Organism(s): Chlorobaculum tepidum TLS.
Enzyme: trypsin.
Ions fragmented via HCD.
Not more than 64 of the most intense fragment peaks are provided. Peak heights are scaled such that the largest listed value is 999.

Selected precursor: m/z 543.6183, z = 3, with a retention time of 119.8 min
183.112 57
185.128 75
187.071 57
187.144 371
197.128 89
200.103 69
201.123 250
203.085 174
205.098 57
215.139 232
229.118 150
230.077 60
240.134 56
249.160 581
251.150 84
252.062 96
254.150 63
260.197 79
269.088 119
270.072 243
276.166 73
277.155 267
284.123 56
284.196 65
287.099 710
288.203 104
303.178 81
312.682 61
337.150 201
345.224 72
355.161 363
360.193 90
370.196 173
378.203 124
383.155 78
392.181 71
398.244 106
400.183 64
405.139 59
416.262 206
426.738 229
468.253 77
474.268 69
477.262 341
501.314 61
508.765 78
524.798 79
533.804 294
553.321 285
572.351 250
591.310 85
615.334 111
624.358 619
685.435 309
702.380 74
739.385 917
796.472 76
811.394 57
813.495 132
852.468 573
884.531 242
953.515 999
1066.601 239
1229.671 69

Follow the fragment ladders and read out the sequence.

The precursor is at m/z 543.6183, its charge is 3+, and its neutral mass is 1627.833 Da.

y ladder (C-terminus first), start = water + proton (19.018):
y2 303.178: +284.160 = a gap, perhaps Q + R
y3 416.262: +113.084 = L/I
y4 553.321: +137.059 = H
y5 624.358: +71.037 = A
y6 739.385: +115.027 = D
y7 852.468: +113.083 = L/I
y8 953.515: +101.047 = T
y9 1066.601: +113.086 = L/I
y10 1229.671: +163.070 = Y
From: last y ion; to: whole peptide (MH+); difference: 399.17 = a stretch of undetermined residues

b ions: N-terminus first, starting mass one proton (1.007):
b(n) 287.099: +286.092 = a stretch of undetermined residues
b(n) 400.183: +113.084 = L/I

That gives [286.092 Da]LYLTLDAHL[284.160 Da]; these steps do not settle the rest. I and L are not distinguished.

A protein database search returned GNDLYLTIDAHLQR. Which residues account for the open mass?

286.092 = GND (calculated 286.091)
284.160 = QR (calculated 284.160)
Its calculated mass is 1627.832 Da, and the precursor gives 1627.833.

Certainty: 99%
Assigned peaks: 953.515: y8; 739.385: y6; 287.099: b3; 624.358: y5; 249.160: internal LY-CO; 852.468: y7; 187.144: internal LT-CO; 477.262: y8++; 533.804: y9++; 553.321: y4; 277.155: internal LY; 201.123: internal DL-CO; 270.072: b3-NH3; 1066.601: y9; 215.139: internal LT; 426.738: y7++; 416.262: y3; 370.196: y6++; 229.118: internal DL; 378.203: internal YLT; 269.088: b3-H2O; 615.334: y10++; 360.193: internal YLT-H2O; 197.128: internal LT-H2O; 251.150: internal HL; 303.178: y2; 524.798: y9-H2O++; 383.155: b4-NH3; 468.253: y8-H2O++; 392.181: internal DLY; 1229.671: y10; 400.183: b4; 312.682: y5++; 230.077: internal ND; 187.071: internal DA